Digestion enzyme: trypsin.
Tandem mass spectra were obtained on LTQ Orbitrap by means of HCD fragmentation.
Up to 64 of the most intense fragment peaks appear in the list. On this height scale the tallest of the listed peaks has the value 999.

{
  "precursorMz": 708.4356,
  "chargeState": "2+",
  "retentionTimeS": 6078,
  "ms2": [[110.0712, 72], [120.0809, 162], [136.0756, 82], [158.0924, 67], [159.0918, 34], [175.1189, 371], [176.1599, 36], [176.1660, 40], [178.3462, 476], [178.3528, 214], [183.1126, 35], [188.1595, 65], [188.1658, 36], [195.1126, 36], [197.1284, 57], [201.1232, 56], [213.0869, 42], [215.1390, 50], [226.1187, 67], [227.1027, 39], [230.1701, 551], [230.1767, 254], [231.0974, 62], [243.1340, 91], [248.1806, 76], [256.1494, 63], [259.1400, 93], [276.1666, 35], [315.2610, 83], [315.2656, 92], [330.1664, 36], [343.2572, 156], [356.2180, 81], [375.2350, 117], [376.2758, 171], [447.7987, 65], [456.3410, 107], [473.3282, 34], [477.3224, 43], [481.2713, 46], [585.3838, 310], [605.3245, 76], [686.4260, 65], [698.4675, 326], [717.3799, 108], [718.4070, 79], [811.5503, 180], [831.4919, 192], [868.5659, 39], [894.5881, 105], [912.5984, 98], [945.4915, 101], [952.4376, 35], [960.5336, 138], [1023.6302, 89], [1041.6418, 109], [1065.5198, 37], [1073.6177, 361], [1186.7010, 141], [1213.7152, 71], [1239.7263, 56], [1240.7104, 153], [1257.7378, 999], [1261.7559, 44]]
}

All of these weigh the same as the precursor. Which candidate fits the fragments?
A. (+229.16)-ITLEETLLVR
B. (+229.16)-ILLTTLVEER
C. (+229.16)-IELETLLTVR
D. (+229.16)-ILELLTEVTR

The answer is (+229.16)-ILELLTEVTR, option D.

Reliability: almost certain
Matched peaks: 158.0924: y1-17, 175.1189: y1, 230.1701: tag ion, 259.1400: y2-17, 276.1666: y2, 315.2610: a1, 330.1664: int TEV, 343.2572: b1, 356.2180: int LEL, 375.2350: y3, 456.3410: b2, 585.3838: b3, 605.3245: y5, 698.4675: b4, 718.4070: y6, 811.5503: b5, 831.4919: y7, 894.5881: b6-18, 912.5984: b6, 960.5336: y8, 1023.6302: b7-18, 1041.6418: b7, 1073.6177: y9